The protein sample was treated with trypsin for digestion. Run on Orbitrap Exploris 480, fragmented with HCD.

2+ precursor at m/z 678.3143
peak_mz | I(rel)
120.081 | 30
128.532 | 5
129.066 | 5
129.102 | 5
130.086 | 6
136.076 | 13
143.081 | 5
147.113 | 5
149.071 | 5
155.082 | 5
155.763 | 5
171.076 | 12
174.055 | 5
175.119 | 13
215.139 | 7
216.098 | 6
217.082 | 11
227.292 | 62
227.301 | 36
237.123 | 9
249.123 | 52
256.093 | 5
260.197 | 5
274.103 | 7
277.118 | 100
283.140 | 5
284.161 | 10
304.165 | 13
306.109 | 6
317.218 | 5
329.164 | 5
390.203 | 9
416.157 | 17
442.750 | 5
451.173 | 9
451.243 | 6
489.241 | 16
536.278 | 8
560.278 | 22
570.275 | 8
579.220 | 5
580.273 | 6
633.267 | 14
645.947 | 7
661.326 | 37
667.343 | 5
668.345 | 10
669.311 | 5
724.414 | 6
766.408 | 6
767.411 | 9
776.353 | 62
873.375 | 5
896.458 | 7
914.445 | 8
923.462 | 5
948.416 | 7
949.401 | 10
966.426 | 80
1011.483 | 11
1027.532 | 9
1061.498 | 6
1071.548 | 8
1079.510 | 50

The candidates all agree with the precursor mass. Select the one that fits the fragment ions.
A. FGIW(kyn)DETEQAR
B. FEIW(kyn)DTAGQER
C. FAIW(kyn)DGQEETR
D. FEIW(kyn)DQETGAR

FEIW(kyn)DTAGQER, choice B. b and y ions matched to peaks: 1 for A, 10 for B, 1 for C and 8 for D.

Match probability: 90%
Matched peaks: 277.118 b2 | 966.426 y8 | 776.353 y7 | 249.123 a2 | 1079.510 y9 | 661.326 y6 | 120.081 F immonium | 560.278 y5 | 489.241 y4 | 304.165 internal IW(kyn) | 175.119 y1 | 217.082 internal DT | 949.401 y8-NH3 | 390.203 b3 | 948.416 y8-H2O | 580.273 b4 | 306.109 internal W(kyn)D | 1061.498 y9-H2O | 669.311 prec-H2O++ | 129.066 internal AG